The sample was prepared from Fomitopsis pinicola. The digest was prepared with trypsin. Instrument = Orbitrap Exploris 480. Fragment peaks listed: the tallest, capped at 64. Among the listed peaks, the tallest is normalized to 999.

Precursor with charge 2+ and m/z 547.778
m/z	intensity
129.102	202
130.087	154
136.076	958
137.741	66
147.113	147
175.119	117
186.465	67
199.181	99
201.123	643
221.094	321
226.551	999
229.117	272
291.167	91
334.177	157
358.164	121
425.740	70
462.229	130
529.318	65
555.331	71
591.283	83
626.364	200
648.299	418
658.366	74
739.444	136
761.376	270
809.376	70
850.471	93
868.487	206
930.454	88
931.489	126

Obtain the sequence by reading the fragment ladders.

The neutral mass of the precursor (m/z 547.778, 2+) is 1093.541 Da.

y ladder, read from the C-terminal end, beginning with water plus a proton (19.018):
y1 147.113: +128.095 = K
y3 291.167: +144.054 = tentatively G + S, order unknown
y5 462.229: +171.062 = tentatively G + N, order unknown
y6 591.283: +129.054 = E
y7 648.299: +57.016 = G
y8 761.376: +113.077 = L/I
y10 931.489: +170.113 = tentatively A + V, or G + L/I, order unknown
The gap from the last y ion to the whole peptide (MH+) is 163.06, which corresponds to Y

Here is the b series, read from the N-terminus and starting from a proton (1.007):
b2 221.094: +220.087 = tentatively G + Y, order unknown
b3 334.177: +113.083 = L/I

From b 221.094, y 931.489 and the neutral mass: 57.03 = G

Result: YGLLGE[171.062 Da][144.054 Da]K, incomplete where a mass is shown. L is written for L/I.

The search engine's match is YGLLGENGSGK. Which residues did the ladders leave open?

171.062: NG, 171.064 by calculation
144.054: SG, 144.053 by calculation
Its calculated mass is 1093.540 Da, and the precursor gives 1093.541.

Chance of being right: 99%
Interpreted peaks: 129.10 y1-18 | 130.09 y1-17 | 136.08 Y immonium | 147.11 y1 | 221.09 b2 | 291.17 y3 | 334.18 b3 | 462.23 y5 | 591.28 y6 | 648.30 y7 | 761.38 y8 | 931.49 y10